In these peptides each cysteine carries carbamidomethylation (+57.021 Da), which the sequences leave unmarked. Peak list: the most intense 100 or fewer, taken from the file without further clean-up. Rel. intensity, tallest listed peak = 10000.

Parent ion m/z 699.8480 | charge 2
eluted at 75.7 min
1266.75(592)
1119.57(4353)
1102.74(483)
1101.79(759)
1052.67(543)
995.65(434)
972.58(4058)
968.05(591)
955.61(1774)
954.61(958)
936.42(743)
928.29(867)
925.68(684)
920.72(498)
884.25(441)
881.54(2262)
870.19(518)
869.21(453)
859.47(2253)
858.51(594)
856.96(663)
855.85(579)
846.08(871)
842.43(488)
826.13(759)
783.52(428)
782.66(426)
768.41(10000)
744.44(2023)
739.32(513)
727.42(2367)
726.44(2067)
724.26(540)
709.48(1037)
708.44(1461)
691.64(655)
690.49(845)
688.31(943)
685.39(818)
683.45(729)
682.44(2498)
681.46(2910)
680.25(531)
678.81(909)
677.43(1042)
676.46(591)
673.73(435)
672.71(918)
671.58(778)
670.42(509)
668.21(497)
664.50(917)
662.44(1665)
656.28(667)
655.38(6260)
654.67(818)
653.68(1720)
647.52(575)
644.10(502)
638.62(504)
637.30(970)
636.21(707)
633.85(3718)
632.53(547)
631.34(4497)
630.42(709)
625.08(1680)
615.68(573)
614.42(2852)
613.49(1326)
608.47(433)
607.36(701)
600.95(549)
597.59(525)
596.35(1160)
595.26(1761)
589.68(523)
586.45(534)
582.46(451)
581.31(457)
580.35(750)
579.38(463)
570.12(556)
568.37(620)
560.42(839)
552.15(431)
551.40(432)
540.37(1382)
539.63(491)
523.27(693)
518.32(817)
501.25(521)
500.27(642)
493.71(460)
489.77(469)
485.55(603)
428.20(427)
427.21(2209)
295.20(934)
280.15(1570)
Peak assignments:
m/z 280.15: y3 +FGG
m/z 427.21: y4 +F
m/z 540.37: y5 +L
m/z 655.38: y6 +D
m/z 768.41: y7 +L
m/z 881.54: y8 +I
m/z 995.65: y9 +N
m/z 1052.67: y10 +G
m/z 518.32: b6
m/z 631.34: b7 +I
m/z 744.44: b8 +L
m/z 859.47: b9 +D
m/z 972.58: b10 +L
m/z 1119.57: b11 +F
m/z 1266.75: b12 +F
m/z 637.30: y6-H2O
m/z 500.27: b6-H2O
m/z 614.42: b7-NH3
m/z 726.44: b8-H2O
m/z 727.42: b8-NH3
m/z 842.43: b9-NH3
m/z 954.61: b10-H2O
m/z 955.61: b10-NH3
m/z 428.20: y4+i
m/z 632.53: b7+i
m/z 656.28: y6+i
Hits:
  SSTAGNILDLFFGG	high
Modifications: none
Monoisotopic mass: 1397.6827 Da
Precursor error: -0.9 ppm
Matched intensity: 49%
Bonds covered: 9 of 13
Protein: Uncharacterized protein YpzJ (ypzJ, C0H447)
Precursor neutral mass: 1397.681 Da
Termini: one end was not made by the enzyme

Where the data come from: Origin (species): Bacillus subtilis subsp. subtilis str. 168. Conditions of this sample: strain: 168 trp+; material: cells (intracellular proteins); extract: Lys-C digest; method: LTQ Orbitrap Elite, CID. Spectra were acquired by CID fragmentation. Fragment m/z values are accurate only to about 0.5.